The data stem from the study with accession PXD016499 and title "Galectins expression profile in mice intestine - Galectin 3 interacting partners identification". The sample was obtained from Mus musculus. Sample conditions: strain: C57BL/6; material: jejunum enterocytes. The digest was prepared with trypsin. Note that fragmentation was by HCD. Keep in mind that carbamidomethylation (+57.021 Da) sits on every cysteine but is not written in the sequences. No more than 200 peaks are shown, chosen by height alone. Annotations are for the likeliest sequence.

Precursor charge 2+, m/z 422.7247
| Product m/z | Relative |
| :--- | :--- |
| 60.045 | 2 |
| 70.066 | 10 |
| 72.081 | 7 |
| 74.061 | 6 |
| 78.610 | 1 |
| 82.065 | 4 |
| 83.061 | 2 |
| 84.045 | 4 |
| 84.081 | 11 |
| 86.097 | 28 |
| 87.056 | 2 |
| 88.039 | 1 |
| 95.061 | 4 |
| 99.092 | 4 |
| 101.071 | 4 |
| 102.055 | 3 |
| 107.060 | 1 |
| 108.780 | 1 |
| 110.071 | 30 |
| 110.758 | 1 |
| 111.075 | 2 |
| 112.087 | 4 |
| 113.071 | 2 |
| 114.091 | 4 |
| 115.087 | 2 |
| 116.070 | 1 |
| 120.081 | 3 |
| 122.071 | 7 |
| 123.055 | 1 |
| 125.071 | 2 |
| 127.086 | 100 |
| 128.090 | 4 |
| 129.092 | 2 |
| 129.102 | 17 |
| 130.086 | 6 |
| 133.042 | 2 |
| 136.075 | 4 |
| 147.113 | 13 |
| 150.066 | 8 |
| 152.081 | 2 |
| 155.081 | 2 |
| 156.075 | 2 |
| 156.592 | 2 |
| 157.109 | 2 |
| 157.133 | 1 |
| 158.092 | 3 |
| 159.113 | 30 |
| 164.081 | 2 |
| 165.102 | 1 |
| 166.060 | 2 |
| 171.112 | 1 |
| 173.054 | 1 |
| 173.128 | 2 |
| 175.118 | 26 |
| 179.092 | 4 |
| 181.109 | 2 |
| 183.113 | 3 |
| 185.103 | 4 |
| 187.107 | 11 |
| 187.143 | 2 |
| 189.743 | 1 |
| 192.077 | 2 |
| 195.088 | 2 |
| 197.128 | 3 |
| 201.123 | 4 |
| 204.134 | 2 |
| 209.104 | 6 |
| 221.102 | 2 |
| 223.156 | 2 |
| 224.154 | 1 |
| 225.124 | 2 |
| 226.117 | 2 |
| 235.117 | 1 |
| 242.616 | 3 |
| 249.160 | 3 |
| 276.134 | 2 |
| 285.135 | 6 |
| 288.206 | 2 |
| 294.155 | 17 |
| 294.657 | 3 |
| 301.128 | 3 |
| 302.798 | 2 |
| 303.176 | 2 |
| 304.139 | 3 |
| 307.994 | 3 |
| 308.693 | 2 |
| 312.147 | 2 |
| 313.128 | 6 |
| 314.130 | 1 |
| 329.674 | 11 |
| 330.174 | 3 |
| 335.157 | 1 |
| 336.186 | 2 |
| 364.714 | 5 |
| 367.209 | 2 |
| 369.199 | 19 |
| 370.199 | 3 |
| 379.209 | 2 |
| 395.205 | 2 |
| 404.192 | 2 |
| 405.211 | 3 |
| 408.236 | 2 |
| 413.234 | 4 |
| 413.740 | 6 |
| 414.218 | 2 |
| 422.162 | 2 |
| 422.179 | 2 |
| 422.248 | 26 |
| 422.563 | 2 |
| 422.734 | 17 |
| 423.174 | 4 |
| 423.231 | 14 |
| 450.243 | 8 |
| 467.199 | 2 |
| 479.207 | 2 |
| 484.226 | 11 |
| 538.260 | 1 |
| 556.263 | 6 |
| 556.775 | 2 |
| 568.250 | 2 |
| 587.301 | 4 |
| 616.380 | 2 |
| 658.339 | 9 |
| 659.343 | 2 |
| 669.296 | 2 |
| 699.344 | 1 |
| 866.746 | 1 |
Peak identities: 60.045 = a1, 72.081 = Imm-V, 84.045 = Imm-Q-NH3, 101.071 = Imm-Q, 110.071 = Imm-H, 111.075 = Imm-H 13C, 112.087 = Imm-R-NH3, 120.081 = Imm-F, 157.109 = y1-H2O, 158.092 = y1-NH3, 159.113 = a2, 175.118 = y1, 187.107 = b2, 294.155 = y4 2+, 294.657 = y4 2+ 13C, 303.176 = y2, 329.674 = y5 2+, 330.174 = y5 2+ 13C, 367.209 = a4, 379.209 = y6 2+, 395.205 = b4, 450.243 = y3, 484.226 = internal-AHFQ, 587.301 = y4, 658.339 = y5, 659.343 = y5 13C
Ranking:
#1 SVAHFQR (very high)
Mods: none
Molecular formula: C37H57N13O10
Calculated mass: 843.4351 Da
Intensity explained: 29%
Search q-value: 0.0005
Protein's organism: Mus musculus
Measured neutral mass: 843.435 Da
Stretches of unproven order: none